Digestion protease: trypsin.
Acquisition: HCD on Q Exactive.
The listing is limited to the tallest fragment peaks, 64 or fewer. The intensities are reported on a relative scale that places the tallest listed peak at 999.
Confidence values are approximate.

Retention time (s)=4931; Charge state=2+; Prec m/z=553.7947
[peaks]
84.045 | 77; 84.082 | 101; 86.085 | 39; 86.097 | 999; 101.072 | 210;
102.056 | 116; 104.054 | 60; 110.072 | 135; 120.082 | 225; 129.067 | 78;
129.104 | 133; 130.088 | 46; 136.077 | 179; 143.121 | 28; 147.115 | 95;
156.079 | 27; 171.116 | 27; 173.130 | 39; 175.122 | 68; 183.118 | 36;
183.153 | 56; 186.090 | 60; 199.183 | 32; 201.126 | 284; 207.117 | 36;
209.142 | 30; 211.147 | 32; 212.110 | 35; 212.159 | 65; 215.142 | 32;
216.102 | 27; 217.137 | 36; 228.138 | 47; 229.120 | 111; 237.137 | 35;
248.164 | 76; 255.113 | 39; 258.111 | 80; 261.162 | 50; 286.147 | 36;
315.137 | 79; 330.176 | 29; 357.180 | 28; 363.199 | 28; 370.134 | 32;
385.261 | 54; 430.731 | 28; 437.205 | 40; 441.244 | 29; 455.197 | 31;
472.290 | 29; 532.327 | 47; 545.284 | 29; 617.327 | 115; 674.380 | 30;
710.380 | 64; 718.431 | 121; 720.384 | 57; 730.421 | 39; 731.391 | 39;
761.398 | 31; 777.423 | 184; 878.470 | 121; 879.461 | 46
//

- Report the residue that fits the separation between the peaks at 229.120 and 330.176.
  It works out to 101.056, which fits threonine (T) (residue mass 101.048).

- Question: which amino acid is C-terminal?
  Arginine (R).

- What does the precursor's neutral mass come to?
  The neutral mass is 1105.575 Da, from (m/z − 1.00728) × 2.

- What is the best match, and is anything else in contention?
  DLTGGMFPLR - 0.99

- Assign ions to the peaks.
  175.122 is y1 | 385.261 is y3 | 532.327 is y4 | 720.384 is y6 | 777.423 is y7 | 878.470 is y8 | 229.120 is b2 | 330.176 is b3 | 430.731 is y8-H2O²⁺ | 201.126 is a2 | 545.284 is parent-NH3²⁺ | 183.153 is internal PL-CO | 211.147 is internal PL | 215.142 is internal LT | 216.102 is internal TGG | 86.097 is immonium L/I | 104.054 is immonium M | 120.082 is immonium F

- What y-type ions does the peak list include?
  y1, y3, y4, y6, y7 and y8.

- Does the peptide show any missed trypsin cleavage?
  Zero missed sites.